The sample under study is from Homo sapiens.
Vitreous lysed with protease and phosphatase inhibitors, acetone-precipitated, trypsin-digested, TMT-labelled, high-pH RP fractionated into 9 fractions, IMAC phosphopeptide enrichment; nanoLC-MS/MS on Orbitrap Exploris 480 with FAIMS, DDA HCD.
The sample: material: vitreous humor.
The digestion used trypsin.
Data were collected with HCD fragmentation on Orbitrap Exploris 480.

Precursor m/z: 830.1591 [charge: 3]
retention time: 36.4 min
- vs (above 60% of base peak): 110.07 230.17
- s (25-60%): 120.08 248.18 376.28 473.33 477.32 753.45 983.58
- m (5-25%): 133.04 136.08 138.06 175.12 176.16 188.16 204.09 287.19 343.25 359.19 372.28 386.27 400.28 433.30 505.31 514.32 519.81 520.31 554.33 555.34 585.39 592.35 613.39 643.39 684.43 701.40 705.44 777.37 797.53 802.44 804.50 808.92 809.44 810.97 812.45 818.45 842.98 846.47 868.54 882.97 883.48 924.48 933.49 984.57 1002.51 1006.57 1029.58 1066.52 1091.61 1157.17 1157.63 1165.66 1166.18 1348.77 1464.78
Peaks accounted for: cleaved tag = 230.17, b1 = 287.19, a2 = 372.28, y1 = 376.28, b2 = 400.28, y2 = 477.32, b3 = 514.32, a4 = 585.39, y3 = 592.35, b4 = 613.39, b5 = 684.43, y4 = 705.44, y10++ = 753.45, y11-NH3++ = 802.44, y5 = 804.50, y11++ = 810.97, b13++ = 842.98, y12++ = 846.47, b7 = 868.54, b8 = 983.58, b16++ = 1006.57, y8 = 1091.61
Sequence: [TMT6plex]-GINVALAN[Deamidated]GK[TMT6plex]TGEVLDTK[TMT6plex]
Chance of being right: 99%
Lower-ranked matches: nothing close
Chemical formula: C101[13C]12H193N24[15N]3O34; Monoisotopic mass: 2487.4517 Da; Error: +1.5 ppm; Backbone bonds with an ion: 14 of 17; Protein: Protein FAM3C (FAM3C, Q92520); Species: Homo sapiens; Residues the ladder does not order: G9-K10, T11-E13